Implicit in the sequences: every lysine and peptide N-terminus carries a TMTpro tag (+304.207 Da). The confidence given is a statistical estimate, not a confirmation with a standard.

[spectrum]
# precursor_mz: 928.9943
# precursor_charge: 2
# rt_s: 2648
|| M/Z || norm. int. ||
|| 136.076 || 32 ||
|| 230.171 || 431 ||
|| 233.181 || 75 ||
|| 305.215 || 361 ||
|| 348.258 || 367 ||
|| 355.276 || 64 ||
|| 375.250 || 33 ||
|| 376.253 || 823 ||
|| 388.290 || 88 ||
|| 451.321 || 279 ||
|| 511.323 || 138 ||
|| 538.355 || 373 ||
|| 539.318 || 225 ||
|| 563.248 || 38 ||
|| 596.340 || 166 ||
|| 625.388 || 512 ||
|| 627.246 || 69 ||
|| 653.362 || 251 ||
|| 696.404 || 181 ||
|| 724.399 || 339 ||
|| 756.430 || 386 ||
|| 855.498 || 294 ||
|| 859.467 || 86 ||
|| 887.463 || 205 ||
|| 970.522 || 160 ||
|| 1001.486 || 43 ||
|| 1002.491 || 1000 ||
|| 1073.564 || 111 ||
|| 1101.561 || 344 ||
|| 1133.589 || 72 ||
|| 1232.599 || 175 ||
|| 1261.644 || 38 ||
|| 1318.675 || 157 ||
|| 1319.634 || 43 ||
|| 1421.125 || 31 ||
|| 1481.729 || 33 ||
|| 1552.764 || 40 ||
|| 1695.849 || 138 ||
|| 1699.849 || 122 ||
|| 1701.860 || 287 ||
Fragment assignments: 451.321: y(1) +K; 538.355: y(2) +S; 625.388: y(3) +S; 756.430: y(4) +M; 855.498: y(5) +V; 970.522: y(6) +D; 1133.589: y(7) +Y; 1261.644: y(9) +GA; 1318.675: y(10) +G; 1481.729: y(11) +Y; 376.253: b(1) +A; 539.318: b(2) +Y; 596.340: b(3) +G; 653.362: b(4) +G; 724.399: b(5) +A; 887.463: b(6) +Y; 1002.491: b(7) +D; 1101.561: b(8) +V; 1232.599: b(9) +M; 1319.634: b(10) +S; 348.258: a(1); 511.323: a(2); 696.404: a(5); 859.467: a(6); 1073.564: a(8); 136.076: imm Y; 305.215: intact tag
Call: AYGGAYDVMSSK
Confidence in the match: near certain, 99%
Modified residues: only the fixed ones
Formula: C70[13C]14H131N15[15N]4O25S
Calculated mass: 1855.9635 Da
Precursor mass error: +5.7 ppm
Backbone bonds with an ion: 11 of 11
Protein: Propionyl-CoA carboxylase beta chain, mitochondrial (Pccb, Q99MN9)
Order not shown by the fragments: none

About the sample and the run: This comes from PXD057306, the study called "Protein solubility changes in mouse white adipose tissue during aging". Species sampled: Mus musculus. The study examines how protein solubility (the insoluble proteome) changes in mouse white adipose tissue with aging. Soluble and insoluble tissue fractions were labeled with 18-plex TMT, pooled into one mix, and analyzed as a series of basic pH reverse phase fractions. Conditions of this sample: run type: fraction series; material: white adipose tissue; fraction: basic pH reverse phase fraction 34. The proteins were cleaved with trypsin. Instrument and fragmentation method: Q Exactive HF, HCD.